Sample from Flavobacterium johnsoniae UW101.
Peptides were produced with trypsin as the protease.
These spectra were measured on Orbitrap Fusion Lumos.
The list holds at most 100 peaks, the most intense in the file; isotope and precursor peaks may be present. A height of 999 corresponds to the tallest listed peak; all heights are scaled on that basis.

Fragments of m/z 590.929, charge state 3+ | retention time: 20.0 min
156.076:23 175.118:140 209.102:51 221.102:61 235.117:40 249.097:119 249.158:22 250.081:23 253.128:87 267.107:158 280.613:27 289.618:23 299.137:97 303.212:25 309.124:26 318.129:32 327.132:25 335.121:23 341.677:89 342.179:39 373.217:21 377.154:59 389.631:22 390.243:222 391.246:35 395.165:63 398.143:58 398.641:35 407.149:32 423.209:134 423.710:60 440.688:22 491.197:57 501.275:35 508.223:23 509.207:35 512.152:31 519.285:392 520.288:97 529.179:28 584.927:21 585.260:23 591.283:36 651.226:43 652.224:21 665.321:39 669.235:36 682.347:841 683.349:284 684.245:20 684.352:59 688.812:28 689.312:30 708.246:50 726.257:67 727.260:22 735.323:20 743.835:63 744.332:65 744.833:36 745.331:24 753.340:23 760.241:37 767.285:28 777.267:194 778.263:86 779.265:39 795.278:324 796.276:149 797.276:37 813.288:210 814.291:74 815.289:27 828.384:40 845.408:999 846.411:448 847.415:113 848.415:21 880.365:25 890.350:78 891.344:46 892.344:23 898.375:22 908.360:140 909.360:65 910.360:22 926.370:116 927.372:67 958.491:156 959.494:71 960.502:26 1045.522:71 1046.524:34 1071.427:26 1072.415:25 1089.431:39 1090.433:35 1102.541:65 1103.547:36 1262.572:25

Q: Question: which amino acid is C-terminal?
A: Arginine (R)

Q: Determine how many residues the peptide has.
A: The peptide has 14 residues.

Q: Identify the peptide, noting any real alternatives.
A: EHQNC[Carbamidomethyl]GSIYYESKR
Confidence: 99%
Next best: -

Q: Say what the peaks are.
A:
m/z 175.118: y1
m/z 303.212: y2
m/z 390.243: y3
m/z 519.285: y4
m/z 682.347: y5
m/z 341.677: y5^2
m/z 845.408: y6
m/z 423.209: y6^2
m/z 958.491: y7
m/z 1045.522: y8
m/z 1102.541: y9
m/z 1262.572: y10
m/z 688.812: y11^2
m/z 267.107: b2
m/z 395.165: b3
m/z 509.207: b4
m/z 669.235: b5
m/z 335.121: b5^2
m/z 726.257: b6
m/z 813.288: b7
m/z 407.149: b7^2
m/z 926.370: b8
m/z 1089.431: b9
m/z 373.217: y3-NH3
m/z 501.275: y4-H2O
m/z 665.321: y5-NH3
m/z 828.384: y6-NH3
m/z 743.835: y12-H2O^2
m/z 744.332: y12-NH3^2
m/z 249.097: b2-H2O
m/z 377.154: b3-H2O
m/z 491.197: b4-H2O
m/z 651.226: b5-H2O
m/z 708.246: b6-H2O
m/z 795.278: b7-H2O
m/z 398.143: b7-H2O^2
m/z 908.360: b8-H2O
m/z 1071.427: b9-H2O
m/z 1072.415: b9-NH3
m/z 898.375: a8
m/z 584.927: prec-H2O^3
m/z 299.137: internal YY-CO
m/z 327.132: internal YY
m/z 342.179: y5^2 iso1
m/z 391.246: y3 iso1
m/z 398.641: b7-H2O^2 iso1
m/z 423.710: y6^2 iso1
m/z 520.288: y4 iso1
m/z 585.260: prec-H2O^3 iso1
m/z 652.224: b5-H2O iso1
m/z 683.349: y5 iso1
m/z 684.352: y5 iso2
m/z 689.312: y11^2 iso1
m/z 727.260: b6 iso1
m/z 744.833: y12-NH3^2 iso1
m/z 745.331: y12-NH3^2 iso2
m/z 796.276: b7-H2O iso1
m/z 797.276: b7-H2O iso2
m/z 814.291: b7 iso1
m/z 815.289: b7 iso2
m/z 846.411: y6 iso1
m/z 847.415: y6 iso2
m/z 848.415: y6 iso3
m/z 909.360: b8-H2O iso1
m/z 910.360: b8-H2O iso2
m/z 927.372: b8 iso1
m/z 959.494: y7 iso1
m/z 960.502: y7 iso2
m/z 1046.524: y8 iso1
m/z 1090.433: b9 iso1
m/z 1103.547: y9 iso1

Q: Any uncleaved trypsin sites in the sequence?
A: missed=1; after K13.

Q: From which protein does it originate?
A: Caldesmon (Fjoh_4622, A5FB05), residues 240 to 253.

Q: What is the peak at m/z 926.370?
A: m/z 926.370, ion b8, the first 8 residues (EHQNCGSI), charge 1+.

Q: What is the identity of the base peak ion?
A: The peak at m/z 845.408 is assigned to y6, which represents the last 6 residues (YYESKR), charge 1+.